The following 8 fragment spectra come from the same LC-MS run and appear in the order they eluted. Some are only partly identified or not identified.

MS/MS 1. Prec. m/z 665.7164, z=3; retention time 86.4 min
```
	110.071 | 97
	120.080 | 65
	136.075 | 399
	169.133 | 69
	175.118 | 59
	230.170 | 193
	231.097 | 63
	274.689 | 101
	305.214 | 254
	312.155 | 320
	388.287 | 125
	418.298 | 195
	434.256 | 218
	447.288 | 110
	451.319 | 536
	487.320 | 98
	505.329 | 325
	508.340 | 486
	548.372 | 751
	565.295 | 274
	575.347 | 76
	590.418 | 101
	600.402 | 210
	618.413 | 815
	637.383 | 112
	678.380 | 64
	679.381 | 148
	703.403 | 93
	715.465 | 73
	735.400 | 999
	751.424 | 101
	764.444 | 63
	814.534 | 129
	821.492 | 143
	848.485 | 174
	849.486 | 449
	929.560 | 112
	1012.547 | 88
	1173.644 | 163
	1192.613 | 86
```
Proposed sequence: (tmtpro)-ISIPVDATESEPK(tmtpro) with an M+1 precursor, 0.99
Intensity explained: 46% | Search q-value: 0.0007 | Measured neutral mass: 1994.127 Da (M+1 peak)
Peak labels:
```
	110.071 | 97 ?
	120.080 | 65 ?
	136.075 | 399 ?
	169.133 | 69 ?
	175.118 | 59 ?
	230.170 | 193 ?
	231.097 | 63 ?
	274.689 | 101 y2++
	305.214 | 254 cleaved tag
	312.155 | 320 int(PVD)
	388.287 | 125 ?
	418.298 | 195 b1
	434.256 | 218 ?
	447.288 | 110 ?
	451.319 | 536 y1
	487.320 | 98 b2-H2O
	505.329 | 325 b2
	508.340 | 486 ?
	548.372 | 751 y2
	565.295 | 274 ?
	575.347 | 76 ?
	590.418 | 101 a3
	600.402 | 210 b3-H2O
	618.413 | 815 b3
	637.383 | 112 ?
	678.380 | 64 ?
	679.381 | 148 ?
	703.403 | 93 ?
	715.465 | 73 b4
	735.400 | 999 ?
	751.424 | 101 ?
	764.444 | 63 y4
	814.534 | 129 b5
	821.492 | 143 ?
	848.485 | 174 ?
	849.486 | 449 ?
	929.560 | 112 b6
	1012.547 | 88 ?
	1173.644 | 163 ?
	1192.613 | 86 ?
```

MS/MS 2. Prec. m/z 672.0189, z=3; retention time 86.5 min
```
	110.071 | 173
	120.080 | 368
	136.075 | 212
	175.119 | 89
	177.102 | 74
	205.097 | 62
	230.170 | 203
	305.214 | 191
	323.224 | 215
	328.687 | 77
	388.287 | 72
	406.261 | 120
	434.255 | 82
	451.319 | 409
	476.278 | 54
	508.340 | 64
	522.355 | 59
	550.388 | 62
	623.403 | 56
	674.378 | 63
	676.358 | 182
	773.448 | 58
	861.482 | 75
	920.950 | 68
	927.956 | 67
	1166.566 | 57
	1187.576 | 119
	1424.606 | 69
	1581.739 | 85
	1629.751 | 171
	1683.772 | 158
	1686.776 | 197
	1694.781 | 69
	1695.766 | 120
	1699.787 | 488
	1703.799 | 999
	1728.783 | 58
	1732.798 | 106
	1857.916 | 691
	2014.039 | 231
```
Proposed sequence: (tmtpro)-EMLGLYTENEGK(tmtpro) + a sodium ion in place of a proton (+21.982 Da) (site open), 0.40
Measured neutral mass: 2013.035 Da
Peak labels:
```
	110.071 | 173 ?
	120.080 | 368 ?
	136.075 | 212 Imm-Y
	175.119 | 89 ?
	177.102 | 74 ?
	205.097 | 62 ?
	230.170 | 203 ?
	305.214 | 191 cleaved tag
	323.224 | 215 ?
	328.687 | 77 ?
	388.287 | 72 ?
	406.261 | 120 a1
	434.255 | 82 b1
	451.319 | 409 y1
	476.278 | 54 ?
	508.340 | 64 y2
	522.355 | 59 ?
	550.388 | 62 ?
	623.403 | 56 ?
	674.378 | 63 ?
	676.358 | 182 ?
	773.448 | 58 ?
	861.482 | 75 ?
	920.950 | 68 ?
	927.956 | 67 ?
	1166.566 | 57 y7
	1187.576 | 119 ?
	1424.606 | 69 ?
	1581.739 | 85 ?
	1629.751 | 171 ?
	1683.772 | 158 ?
	1686.776 | 197 ?
	1694.781 | 69 ?
	1695.766 | 120 ?
	1699.787 | 488 ?
	1703.799 | 999 ?
	1728.783 | 58 ?
	1732.798 | 106 ?
	1857.916 | 691 ?
	2014.039 | 231 prec
```

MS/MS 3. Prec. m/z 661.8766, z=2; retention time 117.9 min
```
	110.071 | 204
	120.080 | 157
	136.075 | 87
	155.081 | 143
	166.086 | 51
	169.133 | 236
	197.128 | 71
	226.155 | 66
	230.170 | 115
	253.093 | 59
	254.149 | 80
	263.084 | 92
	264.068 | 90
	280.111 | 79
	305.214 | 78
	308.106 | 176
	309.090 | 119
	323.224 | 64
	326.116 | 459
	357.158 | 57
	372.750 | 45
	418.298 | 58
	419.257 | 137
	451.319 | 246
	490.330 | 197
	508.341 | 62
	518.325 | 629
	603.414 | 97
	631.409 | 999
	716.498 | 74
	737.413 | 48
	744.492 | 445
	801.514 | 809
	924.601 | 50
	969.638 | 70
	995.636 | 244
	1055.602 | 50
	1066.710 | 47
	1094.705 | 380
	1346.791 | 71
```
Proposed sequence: (tmtpro)-GGVLLGPVC(cam)F, 0.99
Intensity explained: 68% | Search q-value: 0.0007 | Protein: Collagen alpha-2(XI) chain (Col11a2, Q64739) | Species: Mus musculus | Measured neutral mass: 1321.739 Da | Termini: one end was not made by the enzyme
Peak labels:
```
	110.071 | 204 ?
	120.080 | 157 Imm-F
	136.075 | 87 ?
	155.081 | 143 int(GP)
	166.086 | 51 y1
	169.133 | 236 int(PV-CO)
	197.128 | 71 int(PV)
	226.155 | 66 ?
	230.170 | 115 ?
	253.093 | 59 ?
	254.149 | 80 int(GPV)
	263.084 | 92 ?
	264.068 | 90 ?
	280.111 | 79 ?
	305.214 | 78 cleaved tag
	308.106 | 176 y2-H2O
	309.090 | 119 ?
	323.224 | 64 ?
	326.116 | 459 y2
	357.158 | 57 int(PVC(cam))
	372.750 | 45 ?
	418.298 | 58 ?
	419.257 | 137 b2
	451.319 | 246 ?
	490.330 | 197 a3
	508.341 | 62 ?
	518.325 | 629 b3
	603.414 | 97 a4
	631.409 | 999 b4
	716.498 | 74 a5
	737.413 | 48 ?
	744.492 | 445 b5
	801.514 | 809 b6
	924.601 | 50 ?
	969.638 | 70 ?
	995.636 | 244 ?
	1055.602 | 50 ?
	1066.710 | 47 ?
	1094.705 | 380 ?
	1346.791 | 71 ?
```

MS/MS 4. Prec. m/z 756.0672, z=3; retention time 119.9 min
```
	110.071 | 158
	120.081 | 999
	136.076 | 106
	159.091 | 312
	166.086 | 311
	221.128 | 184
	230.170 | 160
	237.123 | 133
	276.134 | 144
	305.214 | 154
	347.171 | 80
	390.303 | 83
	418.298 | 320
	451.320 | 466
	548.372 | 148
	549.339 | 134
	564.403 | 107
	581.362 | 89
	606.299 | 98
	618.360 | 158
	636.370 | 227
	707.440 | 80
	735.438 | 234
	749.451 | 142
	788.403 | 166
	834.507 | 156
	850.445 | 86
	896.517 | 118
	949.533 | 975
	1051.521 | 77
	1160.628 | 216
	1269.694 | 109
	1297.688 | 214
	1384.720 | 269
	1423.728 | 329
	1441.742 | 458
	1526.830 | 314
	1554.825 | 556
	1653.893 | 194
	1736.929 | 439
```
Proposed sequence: (tmtpro)-IMSVVDPNHSGLVTFQAF, 0.99
Intensity explained: 78% | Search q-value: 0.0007 | Protein: Alpha-actinin-4 (Actn4, P57780) | Species: Mus musculus | Measured neutral mass: 2265.180 Da | Termini: one end was not made by the enzyme
Peak labels:
```
	110.071 | 158 Imm-H
	120.081 | 999 Imm-F
	136.076 | 106 ?
	159.091 | 312 ?
	166.086 | 311 y1
	221.128 | 184 ?
	230.170 | 160 ?
	237.123 | 133 y2
	276.134 | 144 int(FQ)
	305.214 | 154 cleaved tag
	347.171 | 80 y3-H2O
	390.303 | 83 a1
	418.298 | 320 b1
	451.320 | 466 ?
	548.372 | 148 ?
	549.339 | 134 b2
	564.403 | 107 ?
	581.362 | 89 ?
	606.299 | 98 int(PNHSGL)
	618.360 | 158 b3-H2O
	636.370 | 227 b3
	707.440 | 80 a4
	735.438 | 234 b4
	749.451 | 142 ?
	788.403 | 166 ?
	834.507 | 156 b5
	850.445 | 86 ?
	896.517 | 118 ?
	949.533 | 975 b6
	1051.521 | 77 ?
	1160.628 | 216 b8
	1269.694 | 109 a9
	1297.688 | 214 b9
	1384.720 | 269 b10
	1423.728 | 329 b11-H2O
	1441.742 | 458 b11
	1526.830 | 314 a12
	1554.825 | 556 b12
	1653.893 | 194 b13
	1736.929 | 439 b14-H2O
```

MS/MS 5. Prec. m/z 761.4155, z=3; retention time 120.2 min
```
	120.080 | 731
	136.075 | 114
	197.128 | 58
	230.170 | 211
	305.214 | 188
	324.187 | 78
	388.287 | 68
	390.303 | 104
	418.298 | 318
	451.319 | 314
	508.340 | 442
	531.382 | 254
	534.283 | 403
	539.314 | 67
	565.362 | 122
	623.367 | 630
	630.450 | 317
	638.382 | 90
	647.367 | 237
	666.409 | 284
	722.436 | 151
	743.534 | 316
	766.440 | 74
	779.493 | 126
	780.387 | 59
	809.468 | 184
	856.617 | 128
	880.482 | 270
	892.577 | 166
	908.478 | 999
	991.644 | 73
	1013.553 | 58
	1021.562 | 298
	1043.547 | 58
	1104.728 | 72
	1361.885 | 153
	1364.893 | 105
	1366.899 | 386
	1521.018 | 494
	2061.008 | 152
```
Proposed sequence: (tmtpro)-GGDINFLFTGFSVN(deam)GK(tmtpro), 0.99
Intensity explained: 52% | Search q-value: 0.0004 | Protein: BOS complex subunit NOMO1 (Nomo1, Q6GQT9) | Species: Mus musculus | Measured neutral mass: 2281.225 Da
Peak labels:
```
	120.080 | 731 Imm-F
	136.075 | 114 ?
	197.128 | 58 ?
	230.170 | 211 ?
	305.214 | 188 cleaved tag
	324.187 | 78 ?
	388.287 | 68 ?
	390.303 | 104 ?
	418.298 | 318 ?
	451.319 | 314 y1
	508.340 | 442 y2
	531.382 | 254 ?
	534.283 | 403 b3
	539.314 | 67 ?
	565.362 | 122 ?
	623.367 | 630 y3
	630.450 | 317 ?
	638.382 | 90 ?
	647.367 | 237 b4
	666.409 | 284 ?
	722.436 | 151 y4
	743.534 | 316 ?
	766.440 | 74 ?
	779.493 | 126 ?
	780.387 | 59 ?
	809.468 | 184 y5
	856.617 | 128 ?
	880.482 | 270 a6
	892.577 | 166 ?
	908.478 | 999 b6
	991.644 | 73 ?
	1013.553 | 58 y7
	1021.562 | 298 b7
	1043.547 | 58 ?
	1104.728 | 72 ?
	1361.885 | 153 ?
	1364.893 | 105 ?
	1366.899 | 386 ?
	1521.018 | 494 ?
	2061.008 | 152 ?
```

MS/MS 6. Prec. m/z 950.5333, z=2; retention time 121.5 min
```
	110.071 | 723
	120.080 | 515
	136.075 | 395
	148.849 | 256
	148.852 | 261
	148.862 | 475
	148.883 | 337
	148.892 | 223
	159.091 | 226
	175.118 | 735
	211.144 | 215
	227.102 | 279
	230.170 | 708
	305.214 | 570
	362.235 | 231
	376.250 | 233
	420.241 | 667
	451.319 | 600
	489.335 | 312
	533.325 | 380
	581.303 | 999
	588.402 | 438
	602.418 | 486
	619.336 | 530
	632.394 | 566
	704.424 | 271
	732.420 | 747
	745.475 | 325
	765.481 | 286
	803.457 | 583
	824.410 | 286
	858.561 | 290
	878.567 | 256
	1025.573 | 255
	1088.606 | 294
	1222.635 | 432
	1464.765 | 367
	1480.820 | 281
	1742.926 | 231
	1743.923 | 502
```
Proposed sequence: (tmtpro)-DIVILFTPDFTASR with an M+1 precursor, 0.99
Intensity explained: 30% | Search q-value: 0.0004 | Protein: Transmembrane protein 131 (Tmem131, O70472) | Species: Mus musculus | Measured neutral mass: 1899.052 Da (M+1 peak)
Peak labels:
```
	110.071 | 723 ?
	120.080 | 515 Imm-F
	136.075 | 395 ?
	148.849 | 256 ?
	148.852 | 261 ?
	148.862 | 475 ?
	148.883 | 337 ?
	148.892 | 223 ?
	159.091 | 226 ?
	175.118 | 735 y1
	211.144 | 215 ?
	227.102 | 279 ?
	230.170 | 708 ?
	305.214 | 570 cleaved tag
	362.235 | 231 ?
	376.250 | 233 ?
	420.241 | 667 b1
	451.319 | 600 ?
	489.335 | 312 ?
	533.325 | 380 b2
	581.303 | 999 y5
	588.402 | 438 ?
	602.418 | 486 ?
	619.336 | 530 ?
	632.394 | 566 b3
	704.424 | 271 ?
	732.420 | 747 ?
	745.475 | 325 b4
	765.481 | 286 ?
	803.457 | 583 ?
	824.410 | 286 ?
	858.561 | 290 b5
	878.567 | 256 ?
	1025.573 | 255 ?
	1088.606 | 294 ?
	1222.635 | 432 ?
	1464.765 | 367 ?
	1480.820 | 281 ?
	1742.926 | 231 ?
	1743.923 | 502 ?
```

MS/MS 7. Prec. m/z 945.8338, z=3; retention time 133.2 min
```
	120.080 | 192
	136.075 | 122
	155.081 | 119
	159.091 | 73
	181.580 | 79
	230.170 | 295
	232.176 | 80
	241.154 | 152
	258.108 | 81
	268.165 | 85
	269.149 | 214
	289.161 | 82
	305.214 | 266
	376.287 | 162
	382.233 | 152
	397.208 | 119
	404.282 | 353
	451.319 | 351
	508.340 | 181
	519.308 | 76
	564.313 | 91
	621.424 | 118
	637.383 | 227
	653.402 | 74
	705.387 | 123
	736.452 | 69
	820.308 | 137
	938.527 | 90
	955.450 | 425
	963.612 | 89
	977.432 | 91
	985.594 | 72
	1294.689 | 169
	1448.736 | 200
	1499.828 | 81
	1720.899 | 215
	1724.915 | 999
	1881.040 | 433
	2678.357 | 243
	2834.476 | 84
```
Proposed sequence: (tmtpro)-VC(cam)FEDPEWEQLITQLLGK(tmtpro) + a sodium ion in place of a proton (+21.982 Da) (site open), 0.40
Measured neutral mass: 2834.480 Da
Peak labels:
```
	120.080 | 192 Imm-F
	136.075 | 122 ?
	155.081 | 119 ?
	159.091 | 73 Imm-W
	181.580 | 79 ?
	230.170 | 295 ?
	232.176 | 80 ?
	241.154 | 152 ?
	258.108 | 81 ?
	268.165 | 85 ?
	269.149 | 214 ?
	289.161 | 82 ?
	305.214 | 266 cleaved tag
	376.287 | 162 a1
	382.233 | 152 ?
	397.208 | 119 ?
	404.282 | 353 b1
	451.319 | 351 y1
	508.340 | 181 y2
	519.308 | 76 ?
	564.313 | 91 b2
	621.424 | 118 y3
	637.383 | 227 ?
	653.402 | 74 ?
	705.387 | 123 ?
	736.452 | 69 ?
	820.308 | 137 ?
	938.527 | 90 ?
	955.450 | 425 b5
	963.612 | 89 y6
	977.432 | 91 ?
	985.594 | 72 ?
	1294.689 | 169 ?
	1448.736 | 200 ?
	1499.828 | 81 ?
	1720.899 | 215 ?
	1724.915 | 999 ?
	1881.040 | 433 y13
	2678.357 | 243 ?
	2834.476 | 84 ?
```

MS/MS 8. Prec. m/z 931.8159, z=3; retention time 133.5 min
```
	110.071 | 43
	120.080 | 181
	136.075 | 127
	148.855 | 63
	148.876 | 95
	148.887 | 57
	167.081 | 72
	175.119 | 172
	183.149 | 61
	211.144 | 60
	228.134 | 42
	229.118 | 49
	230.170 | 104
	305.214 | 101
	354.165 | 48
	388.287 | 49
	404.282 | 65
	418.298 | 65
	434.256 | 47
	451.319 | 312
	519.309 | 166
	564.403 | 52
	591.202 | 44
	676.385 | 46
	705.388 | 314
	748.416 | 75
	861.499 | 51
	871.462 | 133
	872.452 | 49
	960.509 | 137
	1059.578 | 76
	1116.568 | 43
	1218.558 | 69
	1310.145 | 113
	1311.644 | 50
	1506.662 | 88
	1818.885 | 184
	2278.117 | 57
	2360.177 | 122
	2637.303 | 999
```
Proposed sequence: (tmtpro)-EEIFGPVMSILTFGTEAEVLER and a sodium ion in place of a proton (+21.982 Da), position not fixed by the fragments, 0.40 / (tmtpro)-EMLC(cam)LRQISASLADHSQRSMR, 0.15
More than one peptide fits the precursor and some of the fragments.
Measured neutral mass: 2792.426 Da
Peak labels for the leading candidate:
```
	110.071 | 43 ?
	120.080 | 181 Imm-F
	136.075 | 127 ?
	148.855 | 63 ?
	148.876 | 95 ?
	148.887 | 57 ?
	167.081 | 72 ?
	175.119 | 172 y1
	183.149 | 61 ?
	211.144 | 60 ?
	228.134 | 42 ?
	229.118 | 49 ?
	230.170 | 104 ?
	305.214 | 101 cleaved tag
	354.165 | 48 ?
	388.287 | 49 ?
	404.282 | 65 ?
	418.298 | 65 ?
	434.256 | 47 b1
	451.319 | 312 ?
	519.309 | 166 ?
	564.403 | 52 ?
	591.202 | 44 ?
	676.385 | 46 b3
	705.388 | 314 ?
	748.416 | 75 ?
	861.499 | 51 ?
	871.462 | 133 ?
	872.452 | 49 ?
	960.509 | 137 ?
	1059.578 | 76 ?
	1116.568 | 43 ?
	1218.558 | 69 ?
	1310.145 | 113 ?
	1311.644 | 50 ?
	1506.662 | 88 ?
	1818.885 | 184 ?
	2278.117 | 57 b18
	2360.177 | 122 y21
	2637.303 | 999 ?
```

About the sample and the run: The sample under study is from Mus musculus. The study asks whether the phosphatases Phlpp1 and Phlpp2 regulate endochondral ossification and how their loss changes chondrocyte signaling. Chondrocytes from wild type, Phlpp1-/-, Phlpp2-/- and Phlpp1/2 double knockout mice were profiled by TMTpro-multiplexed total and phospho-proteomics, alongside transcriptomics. Sample details: material: chondrocytes; extract: total protein (unenriched); fraction: 03. The peptides come from proteins digested with trypsin. Source instrument: Orbitrap Fusion Lumos.